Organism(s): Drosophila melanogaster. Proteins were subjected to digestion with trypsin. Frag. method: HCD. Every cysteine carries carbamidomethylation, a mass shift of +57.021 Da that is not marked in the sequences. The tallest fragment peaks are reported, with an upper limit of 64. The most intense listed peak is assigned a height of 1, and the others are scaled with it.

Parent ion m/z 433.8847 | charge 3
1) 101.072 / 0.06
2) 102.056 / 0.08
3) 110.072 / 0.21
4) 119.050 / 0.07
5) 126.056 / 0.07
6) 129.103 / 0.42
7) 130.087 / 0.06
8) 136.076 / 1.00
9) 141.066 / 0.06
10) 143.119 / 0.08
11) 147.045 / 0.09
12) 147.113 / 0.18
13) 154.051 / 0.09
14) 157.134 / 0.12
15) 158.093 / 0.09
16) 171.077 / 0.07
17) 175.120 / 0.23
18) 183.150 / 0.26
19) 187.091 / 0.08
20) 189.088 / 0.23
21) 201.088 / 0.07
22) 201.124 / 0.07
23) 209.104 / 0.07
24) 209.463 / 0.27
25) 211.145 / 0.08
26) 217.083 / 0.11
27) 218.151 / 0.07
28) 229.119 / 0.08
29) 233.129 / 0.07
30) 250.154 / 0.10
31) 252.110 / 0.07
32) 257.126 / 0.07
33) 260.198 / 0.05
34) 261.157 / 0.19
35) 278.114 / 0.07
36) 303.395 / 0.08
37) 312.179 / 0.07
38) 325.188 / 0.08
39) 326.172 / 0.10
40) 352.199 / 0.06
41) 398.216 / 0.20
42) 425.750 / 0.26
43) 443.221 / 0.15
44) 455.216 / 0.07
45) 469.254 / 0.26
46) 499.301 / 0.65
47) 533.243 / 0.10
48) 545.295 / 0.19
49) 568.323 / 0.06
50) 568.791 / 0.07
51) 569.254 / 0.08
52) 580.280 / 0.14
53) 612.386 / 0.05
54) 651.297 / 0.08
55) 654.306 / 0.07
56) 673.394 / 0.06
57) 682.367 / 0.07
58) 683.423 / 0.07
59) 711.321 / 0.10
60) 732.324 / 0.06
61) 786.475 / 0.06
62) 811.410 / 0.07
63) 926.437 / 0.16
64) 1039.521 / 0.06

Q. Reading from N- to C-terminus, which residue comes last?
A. Lysine (K).

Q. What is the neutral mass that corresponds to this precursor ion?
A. 1298.632 Da [(m/z − 1.00728) × 3].

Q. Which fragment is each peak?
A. y1+ +K at 147.113, y2+ +N at 261.157, y3+ +H at 398.216, y4+ +A at 469.254, y5+ +V at 568.323, y6+ +N at 682.367, y7+ +E at 811.410, y8+ +D at 926.437, y9+ +L at 1039.521, y10++ +P at 568.791, b6+ at 732.324, y1-H2O+ at 129.103, y1-NH3+ at 130.087, a2+ at 233.129, PLD internal at 326.172, PLDE internal at 455.216, immonium E at 102.056, immonium H at 110.072, immonium Y at 136.076

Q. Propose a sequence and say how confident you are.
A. YPLDENVAHNK
Match probability: 99%